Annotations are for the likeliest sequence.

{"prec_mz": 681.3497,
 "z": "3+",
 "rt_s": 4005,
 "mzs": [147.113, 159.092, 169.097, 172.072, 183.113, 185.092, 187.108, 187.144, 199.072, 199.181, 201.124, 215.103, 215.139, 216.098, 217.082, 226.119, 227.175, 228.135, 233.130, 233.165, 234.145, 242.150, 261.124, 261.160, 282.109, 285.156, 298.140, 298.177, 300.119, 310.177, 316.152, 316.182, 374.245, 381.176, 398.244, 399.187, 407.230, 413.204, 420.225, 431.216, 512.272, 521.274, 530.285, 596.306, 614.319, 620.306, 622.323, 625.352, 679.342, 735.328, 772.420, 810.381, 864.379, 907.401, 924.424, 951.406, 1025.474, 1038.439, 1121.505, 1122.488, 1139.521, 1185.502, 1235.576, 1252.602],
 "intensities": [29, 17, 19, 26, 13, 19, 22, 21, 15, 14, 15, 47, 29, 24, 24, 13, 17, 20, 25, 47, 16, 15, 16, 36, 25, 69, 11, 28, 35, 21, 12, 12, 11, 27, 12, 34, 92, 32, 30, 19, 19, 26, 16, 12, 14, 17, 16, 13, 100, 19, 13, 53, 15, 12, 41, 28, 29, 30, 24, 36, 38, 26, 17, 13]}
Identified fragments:
m/z 147.11: y1
m/z 187.11: a2
m/z 187.14: int(TI-CO)
m/z 199.07: int(DT-H2O)
m/z 199.18: int(IL-CO)
m/z 215.10: b2
m/z 215.14: int(TI)
m/z 216.10: int(NT)
m/z 217.08: int(DT)
m/z 227.18: int(IL)
m/z 228.14: int(LN)
m/z 233.13: int(PY-CO)
m/z 233.17: int(LF-CO)
m/z 261.12: int(PY)
m/z 261.16: int(LF)
m/z 298.14: b3-H2O
m/z 310.18: y2
m/z 316.15: b3
m/z 374.25: int(ILF)
m/z 399.19: b4-H2O
m/z 407.23: y3
m/z 431.22: int(DTTI)
m/z 512.27: b5-H2O
m/z 521.27: y4
m/z 530.29: b5
m/z 622.32: y5
m/z 625.35: b6-H2O
m/z 679.34: y6
m/z 772.42: b7-H2O
m/z 810.38: y7
m/z 907.40: y8-NH3
m/z 924.42: y8
m/z 1025.47: y9
m/z 1121.51: y10-H2O
m/z 1122.49: y10-NH3
m/z 1139.52: y10
m/z 1235.58: y11-NH3
m/z 1252.60: y11
Candidates, best first: {"VDTTILFLNTNMGTNPYK": "almost certain"}
Calculated mass: 2041.0190 Da | Precursor error: +4.0 ppm | Matched intensity: 64% | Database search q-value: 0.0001 | Observed mass: 2041.027 Da | Order not fixed by the main ion series: V1-D2, T4-I5, L6-F7
Likely also present: NGLISEIQFSSEDAEWSK [z=3] - b2 172.07, y2 234.15, b3 285.16, b4 398.24, y3 420.23, b6 614.32, y5 620.31, y6 735.33, y7 864.38, y8 951.41, y9 1038.44, y10 1185.50

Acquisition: Apparently 1 µg total protein injected on a Q Exactive with a 12 cm column at room temperature; acetic acid may have been used in extraction. Cleaved with trypsin. The spectra were recorded with HCD fragmentation.